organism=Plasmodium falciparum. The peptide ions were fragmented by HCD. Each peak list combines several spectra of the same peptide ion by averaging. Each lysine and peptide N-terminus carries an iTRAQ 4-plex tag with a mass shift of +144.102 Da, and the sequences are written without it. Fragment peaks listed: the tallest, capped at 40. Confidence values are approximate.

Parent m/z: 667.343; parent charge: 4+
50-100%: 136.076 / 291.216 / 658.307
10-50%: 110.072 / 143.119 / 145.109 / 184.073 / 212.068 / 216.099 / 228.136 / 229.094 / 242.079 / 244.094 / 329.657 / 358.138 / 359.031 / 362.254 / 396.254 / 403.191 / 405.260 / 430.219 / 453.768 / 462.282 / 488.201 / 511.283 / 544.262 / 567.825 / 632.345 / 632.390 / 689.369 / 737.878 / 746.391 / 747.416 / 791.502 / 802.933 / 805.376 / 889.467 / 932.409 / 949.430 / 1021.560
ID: GNNNNFSGLLNNEIDDNNKK
Confidence: 0.99
Also possible: none in contention
Modified residues: only the fixed ones; Cleavages seen: 14 of 19; Residues whose order the peaks leave open: G1-N3, S7-G8, N17-K19
Assigned peaks: {"291.216": "y1", "791.502": "y4", "396.254": "y4(2+)", "453.768": "y5(2+)", "1021.560": "y6", "511.283": "y6(2+)", "567.825": "y7(2+)", "632.345": "y8(2+)", "689.369": "y9(2+)", "746.391": "y10(2+)", "802.933": "y11(2+)", "430.219": "b3", "544.262": "b4", "658.307": "b5", "805.376": "b6", "949.430": "b8", "737.878": "y10-17(2+)", "932.409": "b8-17", "889.467": "precursor(3+)", "216.099": "internal-NE-28", "228.136": "internal-LN", "229.094": "internal-NN", "244.094": "internal-NE", "358.138": "internal-NNE", "145.109": "cleaved tag"}